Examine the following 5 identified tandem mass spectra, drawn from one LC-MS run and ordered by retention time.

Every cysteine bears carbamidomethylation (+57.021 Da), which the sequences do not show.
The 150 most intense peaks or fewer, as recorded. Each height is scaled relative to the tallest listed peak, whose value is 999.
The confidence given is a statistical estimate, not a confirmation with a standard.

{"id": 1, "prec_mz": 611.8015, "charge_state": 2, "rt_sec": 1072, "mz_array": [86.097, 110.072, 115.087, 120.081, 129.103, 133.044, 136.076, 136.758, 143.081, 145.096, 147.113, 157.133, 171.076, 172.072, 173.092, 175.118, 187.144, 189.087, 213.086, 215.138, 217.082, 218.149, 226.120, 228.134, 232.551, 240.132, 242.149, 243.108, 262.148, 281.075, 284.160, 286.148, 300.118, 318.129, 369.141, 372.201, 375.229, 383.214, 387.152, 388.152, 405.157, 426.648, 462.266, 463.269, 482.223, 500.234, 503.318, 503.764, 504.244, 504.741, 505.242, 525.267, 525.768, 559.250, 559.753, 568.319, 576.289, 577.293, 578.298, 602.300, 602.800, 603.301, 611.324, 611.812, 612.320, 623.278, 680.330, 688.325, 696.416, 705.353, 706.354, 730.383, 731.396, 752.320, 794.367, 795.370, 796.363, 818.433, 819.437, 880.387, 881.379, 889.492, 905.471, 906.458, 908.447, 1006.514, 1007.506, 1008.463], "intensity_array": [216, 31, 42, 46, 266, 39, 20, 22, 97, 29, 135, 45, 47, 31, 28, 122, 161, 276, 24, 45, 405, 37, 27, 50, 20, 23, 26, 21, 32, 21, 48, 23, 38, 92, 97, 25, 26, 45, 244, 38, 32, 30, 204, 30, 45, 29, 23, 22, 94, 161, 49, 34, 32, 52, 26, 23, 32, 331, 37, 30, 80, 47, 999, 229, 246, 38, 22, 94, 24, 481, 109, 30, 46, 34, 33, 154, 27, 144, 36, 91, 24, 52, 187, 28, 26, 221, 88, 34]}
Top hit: SETSIQN(+0.98)SISR, probability 0.99
Elemental formula: C48H83N15O22; Calculated monoisotopic mass: 1221.5837 Da; Matched intensity: 45%; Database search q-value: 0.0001; Protein: 3-hydroxyacyl-CoA dehydrogenase (PSYICH_LOCUS1880, A0A9P0CG67); Order taken from the database: S1-E2
Fragment assignments: 175.118 (y1); 262.148 (y2); 375.229 (y3); 462.266 (y4); 577.293 (y5); 705.353 (y6); 818.433 (y7); 905.471 (y8); 1006.514 (y9); 503.764 (y9 2+); 217.082 (b2); 318.129 (b3); 405.157 (b4); 688.325 (y6-NH3); 300.118 (b3-H2O); 387.152 (b4-H2O); 500.234 (b5-H2O); 189.087 (a2); 602.800 (precursor-H2O 2+); 242.149 (IQ internal); 86.097 (imm(L/I)); 388.152 (b4-H2O isotope); 463.269 (y4 isotope); 578.298 (y5 isotope); 603.301 (precursor-H2O 2+ isotope); 706.354 (y6 isotope); 819.437 (y7 isotope)

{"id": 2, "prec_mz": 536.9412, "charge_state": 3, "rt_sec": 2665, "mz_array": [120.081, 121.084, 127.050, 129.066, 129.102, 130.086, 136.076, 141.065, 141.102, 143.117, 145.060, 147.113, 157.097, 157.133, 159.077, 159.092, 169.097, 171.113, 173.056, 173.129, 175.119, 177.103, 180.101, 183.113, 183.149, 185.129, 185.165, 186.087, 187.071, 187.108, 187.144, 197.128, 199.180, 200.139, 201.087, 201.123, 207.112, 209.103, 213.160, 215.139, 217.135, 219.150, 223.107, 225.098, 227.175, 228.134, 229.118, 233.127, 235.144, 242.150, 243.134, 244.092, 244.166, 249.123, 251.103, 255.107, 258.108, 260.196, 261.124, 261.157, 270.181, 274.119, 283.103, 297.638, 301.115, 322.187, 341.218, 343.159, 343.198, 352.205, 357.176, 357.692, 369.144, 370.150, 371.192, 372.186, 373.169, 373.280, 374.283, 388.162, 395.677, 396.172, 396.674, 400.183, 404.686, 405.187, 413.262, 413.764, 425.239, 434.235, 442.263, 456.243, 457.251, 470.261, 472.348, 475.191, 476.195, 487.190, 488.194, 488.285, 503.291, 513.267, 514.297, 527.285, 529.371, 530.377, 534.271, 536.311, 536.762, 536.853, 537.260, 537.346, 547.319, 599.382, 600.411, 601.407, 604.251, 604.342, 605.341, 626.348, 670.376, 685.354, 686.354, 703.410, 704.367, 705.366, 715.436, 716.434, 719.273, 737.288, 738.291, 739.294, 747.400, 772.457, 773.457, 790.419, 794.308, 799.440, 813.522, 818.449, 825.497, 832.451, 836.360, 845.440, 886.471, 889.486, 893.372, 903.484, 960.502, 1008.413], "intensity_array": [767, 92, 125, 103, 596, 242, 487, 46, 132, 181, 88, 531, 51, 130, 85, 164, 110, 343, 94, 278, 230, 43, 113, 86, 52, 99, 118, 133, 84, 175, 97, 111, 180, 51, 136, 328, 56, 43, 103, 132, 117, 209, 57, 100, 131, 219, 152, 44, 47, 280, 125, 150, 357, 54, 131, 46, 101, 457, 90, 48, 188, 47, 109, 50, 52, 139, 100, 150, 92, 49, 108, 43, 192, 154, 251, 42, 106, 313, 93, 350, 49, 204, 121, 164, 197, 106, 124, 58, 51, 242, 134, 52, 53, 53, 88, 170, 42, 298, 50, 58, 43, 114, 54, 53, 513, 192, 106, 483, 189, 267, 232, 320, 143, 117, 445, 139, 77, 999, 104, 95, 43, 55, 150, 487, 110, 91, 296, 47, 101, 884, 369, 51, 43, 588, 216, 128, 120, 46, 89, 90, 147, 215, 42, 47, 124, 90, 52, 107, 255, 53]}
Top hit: SYHSFDVGDAGVILK as its M+1 isotope, probability 0.99
Elemental formula: C73H110N18O23; Calculated monoisotopic mass: 1606.7991 Da; Matched intensity: 40%; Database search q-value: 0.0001; Protein: Phospholipase A-2-activating protein (PSYICH_LOCUS15306, A0A9P0DDT2); Order taken from the database: S1-Y2, F5-D6
Fragment assignments: 147.113 (y1); 260.196 (y2); 373.280 (y3); 187.144 (y3 2+); 472.348 (y4); 529.371 (y5); 600.411 (y6); 715.436 (y7); 772.457 (y8); 251.103 (b2); 388.162 (b3); 475.191 (b4); 737.288 (b6); 369.144 (b6 2+); 836.360 (b7); 893.372 (b8); 1008.413 (b9); 129.102 (y1-H2O); 130.086 (y1-NH3); 604.251 (b5-H2O); 719.273 (b6-H2O); 223.107 (a2); 228.134 (AGV internal); 244.092 (GDA internal); 270.181 (GVI internal); 301.115 (GDAG internal); 341.218 (AGVI internal); 343.159 (VGDA internal); 487.190 (HSFD internal); 120.081 (imm(F)); 136.076 (imm(Y)); 121.084 (imm(F) isotope); 374.283 (y3 isotope); 476.195 (b4 isotope); 488.194 (HSFD internal isotope); 530.377 (y5 isotope); 716.434 (y7 isotope); 738.291 (b6 isotope); 739.294 (b6 2nd isotope); 773.457 (y8 isotope)

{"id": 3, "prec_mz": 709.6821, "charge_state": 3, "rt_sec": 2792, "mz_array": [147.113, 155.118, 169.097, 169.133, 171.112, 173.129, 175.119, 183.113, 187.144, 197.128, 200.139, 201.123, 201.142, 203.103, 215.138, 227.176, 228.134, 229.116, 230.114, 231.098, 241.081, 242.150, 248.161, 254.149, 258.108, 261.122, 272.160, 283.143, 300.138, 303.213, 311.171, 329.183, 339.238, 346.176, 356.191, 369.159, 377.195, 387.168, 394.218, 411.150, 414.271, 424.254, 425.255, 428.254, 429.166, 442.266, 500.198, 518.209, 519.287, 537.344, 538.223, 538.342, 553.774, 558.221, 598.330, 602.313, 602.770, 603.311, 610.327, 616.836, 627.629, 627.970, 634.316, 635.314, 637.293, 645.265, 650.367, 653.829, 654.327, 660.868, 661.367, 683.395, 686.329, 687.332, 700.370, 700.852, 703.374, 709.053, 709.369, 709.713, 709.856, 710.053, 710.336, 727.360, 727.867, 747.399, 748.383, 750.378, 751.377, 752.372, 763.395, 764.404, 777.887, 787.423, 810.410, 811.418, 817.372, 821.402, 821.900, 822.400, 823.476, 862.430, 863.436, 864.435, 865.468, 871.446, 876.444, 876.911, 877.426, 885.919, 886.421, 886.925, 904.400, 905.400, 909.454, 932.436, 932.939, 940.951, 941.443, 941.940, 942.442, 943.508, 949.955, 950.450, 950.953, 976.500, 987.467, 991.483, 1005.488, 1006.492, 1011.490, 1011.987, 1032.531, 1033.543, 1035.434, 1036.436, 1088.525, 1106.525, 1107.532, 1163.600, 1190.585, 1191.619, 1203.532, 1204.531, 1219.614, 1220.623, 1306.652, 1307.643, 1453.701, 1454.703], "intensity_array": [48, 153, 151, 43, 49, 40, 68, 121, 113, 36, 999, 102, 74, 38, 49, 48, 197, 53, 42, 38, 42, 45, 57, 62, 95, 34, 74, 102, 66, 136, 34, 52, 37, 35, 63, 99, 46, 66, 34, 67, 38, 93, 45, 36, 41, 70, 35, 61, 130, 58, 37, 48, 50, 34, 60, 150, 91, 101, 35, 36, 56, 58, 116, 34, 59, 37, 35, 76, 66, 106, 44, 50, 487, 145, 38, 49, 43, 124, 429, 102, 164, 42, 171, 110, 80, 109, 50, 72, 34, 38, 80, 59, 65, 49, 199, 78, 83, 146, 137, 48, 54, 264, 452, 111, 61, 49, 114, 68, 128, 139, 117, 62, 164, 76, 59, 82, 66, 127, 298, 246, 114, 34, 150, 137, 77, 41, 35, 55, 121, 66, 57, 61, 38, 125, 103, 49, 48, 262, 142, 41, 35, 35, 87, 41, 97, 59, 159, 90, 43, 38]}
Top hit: NIQESTFSLTEELDTDRK as its M+1 isotope, probability 0.99
Elemental formula: C89H144N24O36; Calculated monoisotopic mass: 2125.0175 Da; Matched intensity: 38%; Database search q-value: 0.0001; Protein: dihydropyrimidinase (PSYICH_LOCUS6754, A0A9P0CP27); Order taken from the database: N1-I2, T15-D16
Fragment assignments: 147.113 (y1); 303.213 (y2); 519.287 (y4); 634.316 (y5); 747.399 (y6); 876.444 (y7); 1005.488 (y8); 1106.525 (y9); 553.774 (y9 2+); 1219.614 (y10); 1306.652 (y11); 653.829 (y11 2+); 1453.701 (y12); 727.360 (y12 2+); 777.887 (y13 2+); 821.402 (y14 2+); 885.919 (y15 2+); 949.955 (y16 2+); 228.134 (b2); 356.191 (b3); 987.467 (y8-H2O); 1088.525 (y9-H2O); 876.911 (y15-H2O 2+); 940.951 (y16-H2O 2+); 941.443 (y16-NH3 2+); 200.139 (a2); 201.142 (a2 isotope); 635.314 (y5 isotope); 654.327 (y11 2+ isotope); 727.867 (y12 2+ isotope); 821.900 (y14 2+ isotope); 822.400 (y14 2+ 2nd isotope); 886.421 (y15 2+ isotope); 886.925 (y15 2+ 2nd isotope); 941.940 (y16-NH3 2+ isotope); 942.442 (y16-NH3 2+ 2nd isotope); 950.450 (y16 2+ isotope); 950.953 (y16 2+ 2nd isotope); 1006.492 (y8 isotope); 1107.532 (y9 isotope); 1220.623 (y10 isotope); 1454.703 (y12 isotope)

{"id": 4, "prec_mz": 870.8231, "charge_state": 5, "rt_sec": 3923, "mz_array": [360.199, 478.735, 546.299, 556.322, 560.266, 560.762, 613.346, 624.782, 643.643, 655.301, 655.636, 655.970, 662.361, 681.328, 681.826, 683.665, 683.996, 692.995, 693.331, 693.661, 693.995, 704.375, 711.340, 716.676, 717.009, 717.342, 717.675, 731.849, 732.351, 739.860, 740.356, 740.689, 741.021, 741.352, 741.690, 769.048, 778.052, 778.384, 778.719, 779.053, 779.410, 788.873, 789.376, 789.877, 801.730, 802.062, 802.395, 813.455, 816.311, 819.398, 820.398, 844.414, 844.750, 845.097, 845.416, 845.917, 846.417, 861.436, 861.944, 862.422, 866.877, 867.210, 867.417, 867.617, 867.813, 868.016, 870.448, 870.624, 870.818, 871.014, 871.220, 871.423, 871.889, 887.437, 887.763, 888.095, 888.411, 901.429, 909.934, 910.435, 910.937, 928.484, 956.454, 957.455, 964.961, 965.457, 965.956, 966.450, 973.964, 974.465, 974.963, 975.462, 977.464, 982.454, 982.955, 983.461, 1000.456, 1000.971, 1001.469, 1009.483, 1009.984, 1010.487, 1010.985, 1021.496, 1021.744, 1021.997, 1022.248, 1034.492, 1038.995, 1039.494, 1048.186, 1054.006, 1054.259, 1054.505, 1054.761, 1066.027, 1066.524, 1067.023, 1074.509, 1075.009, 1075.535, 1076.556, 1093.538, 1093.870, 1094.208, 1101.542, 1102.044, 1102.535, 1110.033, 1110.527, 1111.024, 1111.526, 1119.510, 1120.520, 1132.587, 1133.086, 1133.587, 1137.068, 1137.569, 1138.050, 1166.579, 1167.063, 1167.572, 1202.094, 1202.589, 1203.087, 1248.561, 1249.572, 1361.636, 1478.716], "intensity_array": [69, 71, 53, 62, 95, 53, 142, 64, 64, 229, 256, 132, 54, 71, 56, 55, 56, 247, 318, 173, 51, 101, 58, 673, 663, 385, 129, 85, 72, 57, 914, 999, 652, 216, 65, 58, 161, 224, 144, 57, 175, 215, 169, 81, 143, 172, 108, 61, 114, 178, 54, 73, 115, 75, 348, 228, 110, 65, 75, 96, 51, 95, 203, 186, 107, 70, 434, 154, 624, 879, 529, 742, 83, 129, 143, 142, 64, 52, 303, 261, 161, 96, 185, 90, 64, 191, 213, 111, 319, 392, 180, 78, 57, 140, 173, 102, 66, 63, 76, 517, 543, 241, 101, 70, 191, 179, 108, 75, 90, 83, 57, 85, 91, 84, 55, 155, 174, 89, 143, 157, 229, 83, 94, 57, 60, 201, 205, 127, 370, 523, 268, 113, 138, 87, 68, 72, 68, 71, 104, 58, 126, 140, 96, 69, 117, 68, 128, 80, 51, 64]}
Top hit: HEAFESDLAAHQDRVEQIAAIAQELNTLEYHDSASVNAR as its M+1 isotope, probability 0.99
Elemental formula: C185H286N56O66; Calculated monoisotopic mass: 4348.0745 Da; Matched intensity: 80%; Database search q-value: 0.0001; Protein: Alpha-actinin, sarcomeric (PSYICH_LOCUS5733, A0A9P0CRR4); Order taken from the database: H1-D7, L8-A9, H11-Q17, S33-A34, S35-V36, N37-R39
Fragment assignments: 360.199 (y3); 546.299 (y5); 704.375 (y7); 819.398 (y8); 956.454 (y9); 478.735 (y9 2+); 1119.510 (y10); 560.266 (y10 2+); 1248.561 (y11); 624.782 (y11 2+); 1361.636 (y12); 681.328 (y12 2+); 731.849 (y13 2+); 788.873 (y14 2+); 845.416 (y15 2+); 909.934 (y16 2+); 973.964 (y17 2+); 1009.483 (y18 2+); 1066.027 (y19 2+); 1101.542 (y20 2+); 1137.068 (y21 2+); 1093.538 (y29 3+); 816.311 (b7); 1000.456 (b9); 982.454 (b17 2+); 655.301 (b17 3+); 1038.995 (b18 2+); 692.995 (b18 3+); 1074.509 (b19 2+); 716.676 (b19 3+); 1110.033 (b20 2+); 740.356 (b20 3+); 1166.579 (b21 2+); 778.052 (b21 3+); 1202.094 (b22 2+); 801.730 (b22 3+); 844.414 (b23 3+); 887.437 (b24 3+); 901.429 (y16-NH3 2+); 964.961 (y17-H2O 2+); 965.457 (y17-NH3 2+); 1000.971 (y18-NH3 2+); 867.210 (precursor-NH3 5+); 870.624 (precursor 5+); 655.636 (b17 3+ isotope); 655.970 (b17 3+ 2nd isotope); 681.826 (y12 2+ isotope); 693.331 (b18 3+ isotope); 693.661 (b18 3+ 2nd isotope); 693.995 (b18 3+ 3rd isotope); 717.009 (b19 3+ isotope); 717.342 (b19 3+ 2nd isotope); 717.675 (b19 3+ 3rd isotope); 732.351 (y13 2+ isotope); 740.689 (b20 3+ isotope); 741.021 (b20 3+ 2nd isotope); 741.352 (b20 3+ 3rd isotope); 778.384 (b21 3+ isotope); 778.719 (b21 3+ 2nd isotope); 779.053 (b21 3+ 3rd isotope); 789.376 (y14 2+ isotope); 789.877 (y14 2+ 2nd isotope); 802.062 (b22 3+ isotope); 802.395 (b22 3+ 2nd isotope); 820.398 (y8 isotope); 844.750 (b23 3+ isotope); 845.917 (y15 2+ isotope); 846.417 (y15 2+ 2nd isotope); 867.417 (precursor-NH3 5+ isotope); 867.617 (precursor-NH3 5+ 2nd isotope); 867.813 (precursor-NH3 5+ 3rd isotope); 870.818 (precursor 5+ isotope); 871.014 (precursor 5+ 2nd isotope); 871.220 (precursor 5+ 3rd isotope); 910.435 (y16 2+ isotope); 910.937 (y16 2+ 2nd isotope); 957.455 (y9 isotope); 965.956 (y17-NH3 2+ isotope); 966.450 (y17-NH3 2+ 2nd isotope); 974.465 (y17 2+ isotope); 974.963 (y17 2+ 2nd isotope); 975.462 (y17 2+ 3rd isotope); 982.955 (b17 2+ isotope); 983.461 (b17 2+ 2nd isotope); 1001.469 (y18-NH3 2+ isotope); 1009.984 (y18 2+ isotope); 1010.487 (y18 2+ 2nd isotope); 1010.985 (y18 2+ 3rd isotope); 1039.494 (b18 2+ isotope); 1066.524 (y19 2+ isotope); 1067.023 (y19 2+ 2nd isotope); 1075.009 (b19 2+ isotope); 1093.870 (y29 3+ isotope); 1094.208 (y29 3+ 2nd isotope); 1102.044 (y20 2+ isotope); 1110.527 (b20 2+ isotope); 1111.024 (b20 2+ 2nd isotope); 1111.526 (b20 2+ 3rd isotope); 1120.520 (y10 isotope); 1137.569 (y21 2+ isotope); 1202.589 (b22 2+ isotope); 1203.087 (b22 2+ 2nd isotope); 1249.572 (y11 isotope)

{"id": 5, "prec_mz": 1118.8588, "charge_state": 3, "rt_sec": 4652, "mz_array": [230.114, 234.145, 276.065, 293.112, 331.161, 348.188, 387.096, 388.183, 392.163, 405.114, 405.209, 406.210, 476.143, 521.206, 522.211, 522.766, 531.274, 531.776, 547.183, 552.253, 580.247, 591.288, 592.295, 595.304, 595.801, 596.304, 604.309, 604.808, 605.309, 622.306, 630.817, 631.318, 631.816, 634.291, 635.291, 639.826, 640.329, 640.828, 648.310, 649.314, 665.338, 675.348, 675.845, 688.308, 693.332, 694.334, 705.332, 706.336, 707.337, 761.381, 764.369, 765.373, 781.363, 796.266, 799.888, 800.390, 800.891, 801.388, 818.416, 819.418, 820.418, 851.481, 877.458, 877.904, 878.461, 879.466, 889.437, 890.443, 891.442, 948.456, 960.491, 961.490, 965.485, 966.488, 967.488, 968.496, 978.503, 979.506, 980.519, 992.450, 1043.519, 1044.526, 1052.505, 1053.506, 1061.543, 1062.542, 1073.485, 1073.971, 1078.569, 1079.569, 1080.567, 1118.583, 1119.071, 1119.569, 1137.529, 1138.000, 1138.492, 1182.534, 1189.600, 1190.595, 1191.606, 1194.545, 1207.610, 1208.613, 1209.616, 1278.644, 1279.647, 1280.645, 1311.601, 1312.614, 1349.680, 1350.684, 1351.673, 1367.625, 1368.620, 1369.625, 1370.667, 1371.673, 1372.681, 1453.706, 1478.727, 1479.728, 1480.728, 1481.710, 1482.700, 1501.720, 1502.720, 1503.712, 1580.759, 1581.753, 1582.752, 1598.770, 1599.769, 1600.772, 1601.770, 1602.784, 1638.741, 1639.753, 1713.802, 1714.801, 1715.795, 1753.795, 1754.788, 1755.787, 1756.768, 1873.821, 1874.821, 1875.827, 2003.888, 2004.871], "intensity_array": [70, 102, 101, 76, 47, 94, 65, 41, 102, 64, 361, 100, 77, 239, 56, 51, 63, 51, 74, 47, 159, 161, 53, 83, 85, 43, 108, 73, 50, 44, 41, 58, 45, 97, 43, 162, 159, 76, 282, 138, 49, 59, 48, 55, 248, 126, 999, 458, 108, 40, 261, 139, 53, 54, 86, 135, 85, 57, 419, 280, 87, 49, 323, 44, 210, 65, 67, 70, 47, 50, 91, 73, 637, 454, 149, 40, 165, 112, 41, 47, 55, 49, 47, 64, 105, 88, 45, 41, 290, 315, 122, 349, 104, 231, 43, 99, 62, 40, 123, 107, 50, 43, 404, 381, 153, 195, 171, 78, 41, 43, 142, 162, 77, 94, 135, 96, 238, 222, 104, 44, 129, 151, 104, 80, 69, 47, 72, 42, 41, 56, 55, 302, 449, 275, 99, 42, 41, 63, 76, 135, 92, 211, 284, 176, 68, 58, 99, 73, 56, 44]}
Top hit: AANDAHIALTTQAAECDPMYEIFLGGWGNSK as its M+3 isotope, probability 0.99
Elemental formula: C146H219N39O48S2; Calculated monoisotopic mass: 3350.5336 Da; Matched intensity: 85%; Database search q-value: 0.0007; Protein: Farnesoic acid O-methyl transferase domain-containing protein (PSYICH_LOCUS7491, A0A9P0CVC4); Order taken from the database: A1-H6, T11-Q12, Y20-E21, S30-K31
Fragment assignments: 234.145 (y2); 348.188 (y3); 405.209 (y4); 591.288 (y5); 648.310 (y6); 705.332 (y7); 818.416 (y8); 965.485 (y9); 1078.569 (y10); 1370.667 (y12); 1501.720 (y13); 1598.770 (y14); 799.888 (y14 2+); 1713.802 (y15); 1873.821 (y16); 580.247 (b6); 693.332 (b7); 764.369 (b8); 877.458 (b9); 978.503 (b10); 1207.610 (b12); 604.309 (b12 2+); 1278.644 (b13); 639.826 (b13 2+); 1349.680 (b14); 675.348 (b14 2+); 1478.727 (b15); 1638.741 (b16); 1753.795 (b17); 331.161 (y3-NH3); 388.183 (y4-NH3); 688.308 (y7-NH3); 948.456 (y9-NH3); 1580.759 (y14-H2O); 1581.753 (y14-NH3); 1481.710 (y27-H2O 2+); 960.491 (b10-H2O); 1061.543 (b11-H2O); 531.274 (b11-H2O 2+); 1189.600 (b12-H2O); 595.304 (b12-H2O 2+); 630.817 (b13-H2O 2+); 631.318 (b13-NH3 2+); 552.253 (a6); 665.338 (a7); 230.114 (TQ internal); 276.065 (CD internal); 293.112 (YE internal); 392.163 (PMY internal); 476.143 (AECD internal); 521.206 (PMYE internal); 634.291 (PMYEI internal); 781.363 (PMYEIF internal); 406.210 (y4 isotope); 522.211 (PMYE internal isotope); 531.776 (b11-H2O 2+ isotope); 592.295 (y5 isotope); 595.801 (b12-H2O 2+ isotope); 596.304 (b12-H2O 2+ 2nd isotope); 604.808 (b12 2+ isotope); 605.309 (b12 2+ 2nd isotope); 631.816 (b13-NH3 2+ isotope); 635.291 (PMYEI internal isotope); 640.329 (b13 2+ isotope); 640.828 (b13 2+ 2nd isotope); 649.314 (y6 isotope); 675.845 (b14 2+ isotope); 694.334 (b7 isotope); 706.336 (y7 isotope); 707.337 (y7 2nd isotope); 765.373 (b8 isotope); 800.390 (y14 2+ isotope); 800.891 (y14 2+ 2nd isotope); 801.388 (y14 2+ 3rd isotope); 819.418 (y8 isotope); 820.418 (y8 2nd isotope); 878.461 (b9 isotope); 879.466 (b9 2nd isotope); 961.490 (b10-H2O isotope); 966.488 (y9 isotope); 967.488 (y9 2nd isotope); 968.496 (y9 3rd isotope); 979.506 (b10 isotope); 1062.542 (b11-H2O isotope); 1079.569 (y10 isotope); 1080.567 (y10 2nd isotope); 1190.595 (b12-H2O isotope); 1191.606 (b12-H2O 2nd isotope); 1208.613 (b12 isotope); 1209.616 (b12 2nd isotope); 1279.647 (b13 isotope); 1280.645 (b13 2nd isotope); 1350.684 (b14 isotope); 1371.673 (y12 isotope); 1372.681 (y12 2nd isotope); 1479.728 (b15 isotope); 1480.728 (b15 2nd isotope); 1502.720 (y13 isotope); 1503.712 (y13 2nd isotope); 1582.752 (y14-NH3 isotope); 1599.769 (y14 isotope); 1600.772 (y14 2nd isotope); 1601.770 (y14 3rd isotope); 1639.753 (b16 isotope); 1714.801 (y15 isotope); 1715.795 (y15 2nd isotope); 1754.788 (b17 isotope); 1755.787 (b17 2nd isotope); 1874.821 (y16 isotope); 1875.827 (y16 2nd isotope)

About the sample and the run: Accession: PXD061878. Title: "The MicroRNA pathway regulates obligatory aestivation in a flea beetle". Sample from Psylliodes chrysocephalus. The sample: material: whole body, adult females (pool of 4). Digestion was done with trypsin. Instrument: Q Exactive; fragmentation: HCD.